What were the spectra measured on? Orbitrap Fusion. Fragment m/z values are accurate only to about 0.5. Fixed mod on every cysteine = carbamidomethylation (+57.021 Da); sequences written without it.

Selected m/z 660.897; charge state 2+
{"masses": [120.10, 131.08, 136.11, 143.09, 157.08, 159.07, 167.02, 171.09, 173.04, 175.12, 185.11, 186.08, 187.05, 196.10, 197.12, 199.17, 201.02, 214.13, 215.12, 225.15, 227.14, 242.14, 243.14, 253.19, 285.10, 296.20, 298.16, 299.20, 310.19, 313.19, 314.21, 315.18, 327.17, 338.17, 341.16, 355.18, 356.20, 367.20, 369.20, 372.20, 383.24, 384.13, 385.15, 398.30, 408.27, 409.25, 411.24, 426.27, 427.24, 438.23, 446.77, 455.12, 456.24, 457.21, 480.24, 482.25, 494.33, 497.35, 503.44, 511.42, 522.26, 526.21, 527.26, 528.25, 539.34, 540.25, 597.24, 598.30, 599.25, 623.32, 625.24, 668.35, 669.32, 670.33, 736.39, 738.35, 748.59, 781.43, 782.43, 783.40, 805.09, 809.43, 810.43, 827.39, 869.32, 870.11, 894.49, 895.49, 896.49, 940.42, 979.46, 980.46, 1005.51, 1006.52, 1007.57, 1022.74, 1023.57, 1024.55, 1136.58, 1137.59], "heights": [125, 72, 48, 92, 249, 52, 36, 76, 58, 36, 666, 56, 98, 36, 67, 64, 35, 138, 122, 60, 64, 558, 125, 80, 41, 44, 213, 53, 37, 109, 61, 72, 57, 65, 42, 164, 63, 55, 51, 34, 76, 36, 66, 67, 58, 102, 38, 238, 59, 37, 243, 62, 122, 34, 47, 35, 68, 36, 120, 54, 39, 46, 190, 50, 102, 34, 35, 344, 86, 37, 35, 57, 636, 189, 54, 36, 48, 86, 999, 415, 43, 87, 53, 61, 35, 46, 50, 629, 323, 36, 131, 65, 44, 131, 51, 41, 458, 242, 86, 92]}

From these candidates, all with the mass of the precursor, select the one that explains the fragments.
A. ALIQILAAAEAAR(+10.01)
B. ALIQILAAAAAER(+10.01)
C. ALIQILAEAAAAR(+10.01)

Result: B, ALIQILAAAAAER(+10.01). Matches among the b and y ions: 15 for A, 17 for B and 14 for C.

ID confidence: 99%
Matched peaks:
mz,ion
385.15,y3
456.24,y4
527.26,y5
598.30,y6
669.32,y7
782.43,y8
895.49,y9
1023.57,y10
298.16,b3
426.27,b4
539.34,b5
296.20,y2-H2O
367.20,y3-H2O
438.23,y4-H2O
1005.51,y10-H2O
1006.52,y10-NH3
503.44,y10-H2O++
408.27,b4-H2O
409.25,b4-NH3
522.26,b5-NH3
157.08,a2
398.30,a4
511.42,a5
185.11,y1 or b2
1136.58,y11 or b12
427.24,b4 M+1
457.21,y4 M+1
528.25,y5 M+1
540.25,b5 M+1
599.25,y6 M+1
670.33,y7 M+1
783.40,y8 M+1
896.49,y9 M+1
1024.55,y10 M+1